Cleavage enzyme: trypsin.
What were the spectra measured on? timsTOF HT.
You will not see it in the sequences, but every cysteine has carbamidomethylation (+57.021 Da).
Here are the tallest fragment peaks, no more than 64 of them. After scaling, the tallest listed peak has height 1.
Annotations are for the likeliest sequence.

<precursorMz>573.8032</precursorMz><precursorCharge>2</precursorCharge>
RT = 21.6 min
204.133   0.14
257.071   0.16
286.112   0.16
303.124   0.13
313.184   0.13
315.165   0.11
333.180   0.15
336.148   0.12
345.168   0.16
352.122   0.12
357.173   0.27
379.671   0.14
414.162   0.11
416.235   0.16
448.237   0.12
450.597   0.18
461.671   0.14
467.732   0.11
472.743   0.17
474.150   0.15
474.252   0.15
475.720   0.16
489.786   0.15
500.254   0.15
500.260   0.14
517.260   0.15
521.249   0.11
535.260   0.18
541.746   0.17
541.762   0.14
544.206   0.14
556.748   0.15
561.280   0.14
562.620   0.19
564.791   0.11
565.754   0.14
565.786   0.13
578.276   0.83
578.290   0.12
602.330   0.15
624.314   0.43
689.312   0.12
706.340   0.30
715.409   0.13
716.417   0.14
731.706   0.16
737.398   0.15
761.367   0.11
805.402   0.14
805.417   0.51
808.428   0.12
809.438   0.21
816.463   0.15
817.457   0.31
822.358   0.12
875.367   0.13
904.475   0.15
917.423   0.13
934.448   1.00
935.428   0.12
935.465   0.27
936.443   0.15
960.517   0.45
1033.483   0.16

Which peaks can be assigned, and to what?
y2 at 204.133, y3 at 333.180, y5 at 521.249, y6 at 578.276, y7 at 706.340, y8 at 805.402, y9 at 934.448, y9++ at 467.732, y10++ at 517.260, y3-H2O at 315.165, y7-NH3 at 689.312, y9-NH3 at 917.423, prec-H2O++ at 564.791, int(EVQ) at 357.173

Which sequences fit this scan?
  LVEVQGTSEGK, 99%

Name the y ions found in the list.
y2, y3, y5, y6, y7, y8, y9 and y10.